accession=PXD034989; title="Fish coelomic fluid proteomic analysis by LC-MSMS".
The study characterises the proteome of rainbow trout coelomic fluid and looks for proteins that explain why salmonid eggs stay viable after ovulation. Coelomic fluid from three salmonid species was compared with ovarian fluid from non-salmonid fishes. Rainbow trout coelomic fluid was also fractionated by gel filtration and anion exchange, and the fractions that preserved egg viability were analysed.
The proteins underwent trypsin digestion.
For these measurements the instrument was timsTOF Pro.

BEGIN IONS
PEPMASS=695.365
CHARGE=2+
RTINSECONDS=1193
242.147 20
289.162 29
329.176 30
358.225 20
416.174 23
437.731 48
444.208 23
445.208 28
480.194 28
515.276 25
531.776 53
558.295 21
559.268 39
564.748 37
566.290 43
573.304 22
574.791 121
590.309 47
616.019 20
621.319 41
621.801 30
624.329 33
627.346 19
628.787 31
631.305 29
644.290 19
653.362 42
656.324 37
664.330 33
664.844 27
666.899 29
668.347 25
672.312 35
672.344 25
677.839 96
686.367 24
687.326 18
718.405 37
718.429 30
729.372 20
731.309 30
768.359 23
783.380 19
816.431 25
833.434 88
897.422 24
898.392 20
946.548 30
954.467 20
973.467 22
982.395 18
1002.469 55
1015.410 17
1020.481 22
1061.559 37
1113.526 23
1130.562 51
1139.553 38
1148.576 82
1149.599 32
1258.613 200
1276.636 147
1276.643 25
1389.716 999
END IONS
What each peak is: {"y6": 590.31, "y7": 718.41, "y8": 833.43, "y10": 1061.56, "y11": 1148.58, "y11++": 574.79, "y12": 1276.64, "b2": 242.15, "b3": 329.18, "b4": 444.21, "b6": 672.31, "y5-H2O": 515.28, "y11-H2O": 1130.56, "y12-H2O": 1258.61, "b7-NH3": 783.38, "b9-H2O": 954.47, "prec-H2O++": 686.37, "prec": 1389.72, "internal DKGD": 416.17}
Putative peptide: LQSDIDKGDGTLK
Confidence: 0.99
Modified residues: none | Chemical formula: C58H100N16O23 | Share of listed intensity explained: 60% | Backbone bonds with an ion: 7 of 12 | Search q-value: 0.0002 | Precursor neutral mass: 1388.715 Da | Stretches of unproven order: G8-K13